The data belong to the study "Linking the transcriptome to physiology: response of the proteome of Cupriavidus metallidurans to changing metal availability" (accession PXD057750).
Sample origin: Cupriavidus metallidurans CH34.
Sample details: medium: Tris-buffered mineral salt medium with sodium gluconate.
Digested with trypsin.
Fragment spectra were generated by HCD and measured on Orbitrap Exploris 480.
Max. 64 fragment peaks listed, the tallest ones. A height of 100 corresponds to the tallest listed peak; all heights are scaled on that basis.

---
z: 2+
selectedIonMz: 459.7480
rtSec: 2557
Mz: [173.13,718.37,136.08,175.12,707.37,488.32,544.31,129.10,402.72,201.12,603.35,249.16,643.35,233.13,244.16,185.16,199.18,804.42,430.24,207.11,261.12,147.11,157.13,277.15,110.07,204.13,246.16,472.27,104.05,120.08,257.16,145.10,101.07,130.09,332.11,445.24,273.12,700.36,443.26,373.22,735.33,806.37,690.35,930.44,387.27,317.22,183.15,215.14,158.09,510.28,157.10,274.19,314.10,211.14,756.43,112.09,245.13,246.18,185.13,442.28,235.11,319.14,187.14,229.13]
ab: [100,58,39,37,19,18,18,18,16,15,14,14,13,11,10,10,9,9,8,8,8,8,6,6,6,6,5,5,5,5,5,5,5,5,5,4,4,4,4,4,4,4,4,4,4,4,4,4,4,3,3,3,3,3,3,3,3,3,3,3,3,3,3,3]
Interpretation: SLDDTIVR (99%)
Calculated monoisotopic mass: 917.4818 Da | Precursor error: -0.4 ppm | Intensity explained: 45% | Cleavages seen: 6 of 7 | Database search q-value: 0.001 | Organism: Cupriavidus metallidurans | Order not shown by the fragments: S1-L2
Labelled peaks: 112.09 is R-NH3 immonium; 158.09 is y1-NH3+; 173.13 is a2+; 175.12 is y1+; 187.14 is int(TI-CO); 201.12 is b2+; 215.14 is int(TI); 257.16 is y2-NH3+; 274.19 is y2+; 314.10 is int(DDT-H2O); 332.11 is int(DDT); 387.27 is y3+; 488.32 is y4+; 603.35 is y5+; 700.36 is y6-H2O+; 718.37 is y6+